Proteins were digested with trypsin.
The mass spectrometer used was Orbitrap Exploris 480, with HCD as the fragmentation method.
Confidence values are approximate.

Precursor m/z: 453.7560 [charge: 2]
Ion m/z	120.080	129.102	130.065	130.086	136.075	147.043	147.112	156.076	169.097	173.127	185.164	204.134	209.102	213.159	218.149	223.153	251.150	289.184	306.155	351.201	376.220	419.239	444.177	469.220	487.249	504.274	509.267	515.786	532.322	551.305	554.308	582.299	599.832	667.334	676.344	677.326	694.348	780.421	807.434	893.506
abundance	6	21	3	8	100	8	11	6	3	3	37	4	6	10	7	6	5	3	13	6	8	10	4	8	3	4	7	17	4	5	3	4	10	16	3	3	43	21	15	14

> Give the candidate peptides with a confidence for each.
1) VLGQGTFGK (prob. 99%)

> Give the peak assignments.
ion	m/z
y_1	147.112
y_2	204.134
y_3	351.201
y_5	509.267
y_7	694.348
y_8	807.434
b_2	213.159
y_1-H2O	129.102
y_1-NH3	130.086
y_7-H2O	676.344
y_7-NH3	677.326
a_2	185.164
imm(F)	120.080